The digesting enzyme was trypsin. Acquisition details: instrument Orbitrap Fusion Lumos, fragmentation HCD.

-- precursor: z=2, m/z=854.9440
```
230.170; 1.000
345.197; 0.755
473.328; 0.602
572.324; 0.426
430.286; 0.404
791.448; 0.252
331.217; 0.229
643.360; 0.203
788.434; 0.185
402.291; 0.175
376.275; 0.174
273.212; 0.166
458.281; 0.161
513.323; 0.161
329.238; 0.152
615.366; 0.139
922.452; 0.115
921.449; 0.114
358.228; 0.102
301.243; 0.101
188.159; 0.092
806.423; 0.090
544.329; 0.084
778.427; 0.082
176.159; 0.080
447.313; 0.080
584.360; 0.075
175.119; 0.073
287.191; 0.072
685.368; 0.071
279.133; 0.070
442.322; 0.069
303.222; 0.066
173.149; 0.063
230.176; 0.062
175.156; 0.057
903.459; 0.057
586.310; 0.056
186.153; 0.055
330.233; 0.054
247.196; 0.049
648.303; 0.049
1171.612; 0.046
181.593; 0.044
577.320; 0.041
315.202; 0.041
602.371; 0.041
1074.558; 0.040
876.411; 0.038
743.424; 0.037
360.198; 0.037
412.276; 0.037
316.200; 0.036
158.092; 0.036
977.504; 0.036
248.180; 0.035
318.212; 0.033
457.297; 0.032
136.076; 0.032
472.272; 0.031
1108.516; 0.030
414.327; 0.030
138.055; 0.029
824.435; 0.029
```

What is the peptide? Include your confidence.
[TMT6plex]-DINAYN[Deamidated]GEEPK[TMT6plex] (very high, 99%)

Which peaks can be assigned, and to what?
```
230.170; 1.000 cleaved tag
345.197; 0.755 b1+
473.328; 0.602 y2+
572.324; 0.426 b3+
430.286; 0.404 a2+
791.448; 0.252 ?
331.217; 0.229 ?
643.360; 0.203 b4+
788.434; 0.185 y5+
402.291; 0.175 ?
376.275; 0.174 y1+
273.212; 0.166 ?
458.281; 0.161 b2+
513.323; 0.161 ?
329.238; 0.152 ?
615.366; 0.139 a4+
922.452; 0.115 b6+ isotope
921.449; 0.114 b6+
358.228; 0.102 ?
301.243; 0.101 ?
188.159; 0.092 ?
806.423; 0.090 b5+
544.329; 0.084 a3+
778.427; 0.082 a5+
176.159; 0.080 ?
447.313; 0.080 ?
584.360; 0.075 y3-H2O+
175.119; 0.073 ?
287.191; 0.072 ?
685.368; 0.071 ?
279.133; 0.070 ?
442.322; 0.069 ?
303.222; 0.066 ?
173.149; 0.063 ?
230.176; 0.062 ?
175.156; 0.057 ?
903.459; 0.057 y6+
586.310; 0.056 ?
186.153; 0.055 ?
330.233; 0.054 ?
247.196; 0.049 ?
648.303; 0.049 ?
1171.612; 0.046 ?
181.593; 0.044 ?
577.320; 0.041 ?
315.202; 0.041 ?
602.371; 0.041 y3+
1074.558; 0.040 ?
876.411; 0.038 ?
743.424; 0.037 ?
360.198; 0.037 ?
412.276; 0.037 ?
316.200; 0.036 ?
158.092; 0.036 ?
977.504; 0.036 ?
248.180; 0.035 ?
318.212; 0.033 ?
457.297; 0.032 ?
136.076; 0.032 immonium Y
472.272; 0.031 ?
1108.516; 0.030 ?
414.327; 0.030 ?
138.055; 0.029 ?
824.435; 0.029 ?
```

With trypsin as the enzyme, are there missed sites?
No missed sites.

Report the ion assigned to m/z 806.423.
At m/z 806.423: b5+, corresponding to the first 5 residues (DINAY), charge 1+.

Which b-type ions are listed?
b1, b2, b3, b4, b5 and b6.